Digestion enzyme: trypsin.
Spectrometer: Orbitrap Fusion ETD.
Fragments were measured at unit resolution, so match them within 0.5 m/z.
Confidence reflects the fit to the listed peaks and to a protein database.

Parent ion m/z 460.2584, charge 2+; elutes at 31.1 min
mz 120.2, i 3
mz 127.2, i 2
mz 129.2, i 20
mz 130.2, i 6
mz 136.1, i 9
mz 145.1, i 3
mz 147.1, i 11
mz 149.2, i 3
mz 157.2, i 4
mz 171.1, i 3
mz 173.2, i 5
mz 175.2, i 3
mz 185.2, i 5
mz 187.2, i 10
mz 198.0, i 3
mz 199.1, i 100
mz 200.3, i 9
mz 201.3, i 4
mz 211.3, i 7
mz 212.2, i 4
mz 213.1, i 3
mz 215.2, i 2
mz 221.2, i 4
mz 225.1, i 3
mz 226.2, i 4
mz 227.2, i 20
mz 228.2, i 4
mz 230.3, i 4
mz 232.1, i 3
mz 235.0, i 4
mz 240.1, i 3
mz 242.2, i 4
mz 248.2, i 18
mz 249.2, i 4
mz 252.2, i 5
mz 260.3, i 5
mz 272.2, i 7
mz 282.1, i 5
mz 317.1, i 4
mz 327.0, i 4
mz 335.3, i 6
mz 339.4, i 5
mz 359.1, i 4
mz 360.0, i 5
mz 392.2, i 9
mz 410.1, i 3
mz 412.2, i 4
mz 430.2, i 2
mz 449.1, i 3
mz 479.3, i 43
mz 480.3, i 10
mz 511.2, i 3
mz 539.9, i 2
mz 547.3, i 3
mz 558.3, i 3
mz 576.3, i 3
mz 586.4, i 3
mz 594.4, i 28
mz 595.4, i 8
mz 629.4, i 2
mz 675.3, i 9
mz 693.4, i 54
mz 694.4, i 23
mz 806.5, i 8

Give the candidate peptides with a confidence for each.
#1 LIVDSGSTK [near certain, 99%]

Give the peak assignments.
- y1, 147.1
- y2, 248.2
- y3, 335.3
- y4, 392.2
- y5, 479.3
- y6, 594.4
- y7, 693.4
- y8, 806.5
- b2, 227.2
- y1-H2O, 129.2
- y6-H2O, 576.3
- y7-H2O, 675.3
- a2, 199.1
- y5 isotope, 480.3
- y6 isotope, 595.4
- y7 isotope, 694.4

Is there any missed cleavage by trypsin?
None were missed.

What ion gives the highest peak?
You are looking at a2 at m/z 199.1, which corresponds to the first 2 residues (LI), charge 1+, minus CO.

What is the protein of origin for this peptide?
BadF-type ATPase (BB050_03001, A0A1G5HCK7, Flavobacterium anhuiense), residues 3 to 11.